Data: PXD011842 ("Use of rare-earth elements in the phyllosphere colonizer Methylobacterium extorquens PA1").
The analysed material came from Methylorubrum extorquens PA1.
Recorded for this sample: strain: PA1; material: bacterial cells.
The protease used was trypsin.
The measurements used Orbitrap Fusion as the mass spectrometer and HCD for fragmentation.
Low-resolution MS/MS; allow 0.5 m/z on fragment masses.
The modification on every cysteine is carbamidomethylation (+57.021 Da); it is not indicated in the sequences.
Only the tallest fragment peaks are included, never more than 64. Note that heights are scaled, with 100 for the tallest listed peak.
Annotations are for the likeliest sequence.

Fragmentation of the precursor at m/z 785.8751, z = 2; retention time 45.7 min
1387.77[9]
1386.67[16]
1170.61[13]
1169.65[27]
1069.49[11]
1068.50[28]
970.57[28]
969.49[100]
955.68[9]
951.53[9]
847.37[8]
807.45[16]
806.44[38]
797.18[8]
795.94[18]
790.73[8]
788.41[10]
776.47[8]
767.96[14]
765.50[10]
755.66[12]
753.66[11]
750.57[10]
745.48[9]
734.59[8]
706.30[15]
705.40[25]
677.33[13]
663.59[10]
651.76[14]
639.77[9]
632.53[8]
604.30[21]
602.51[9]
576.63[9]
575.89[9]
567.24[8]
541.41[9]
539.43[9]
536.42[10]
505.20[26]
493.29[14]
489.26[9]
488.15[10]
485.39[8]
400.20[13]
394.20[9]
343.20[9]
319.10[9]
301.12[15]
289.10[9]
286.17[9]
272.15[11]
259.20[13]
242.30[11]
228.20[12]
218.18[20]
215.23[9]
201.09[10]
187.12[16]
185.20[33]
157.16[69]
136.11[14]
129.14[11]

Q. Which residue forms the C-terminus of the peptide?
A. Lysine, symbol K.

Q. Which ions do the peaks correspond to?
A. 218.18 = y2 +AK | 505.20 = y5 +GDD | 604.30 = y6 +V | 705.40 = y7 +T | 806.44 = y8 +T | 969.49 = y9 +Y | 1068.50 = y10 +V | 1169.65 = y11 +T | 1386.67 = y13 +GC | 750.57 = y14++ +I | 185.20 = b2 +AI | 242.30 = b3 +G | 765.50 = b7 | 129.14 = y1-H2O | 788.41 = y8-H2O | 951.53 = y9-H2O | 157.16 = a2 | 485.39 = y9++ or b5-H2O | 136.11 = Y immonium | 706.30 = y7 iso1 | 807.45 = y8 iso1 | 970.57 = y9 iso1 | 1069.49 = y10 iso1 | 1170.61 = y11 iso1 | 1387.77 = y13 iso1

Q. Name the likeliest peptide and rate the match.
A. AIGCTVYTTVGDDAK
Certainty: 99%

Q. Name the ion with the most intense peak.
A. m/z 969.49 is y9: the last 9 residues (YTTVGDDAK), charge 1+.

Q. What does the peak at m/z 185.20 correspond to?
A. That peak, m/z 185.20, is b2: the first 2 residues (AI), charge 1+.

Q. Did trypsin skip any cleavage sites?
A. No, none.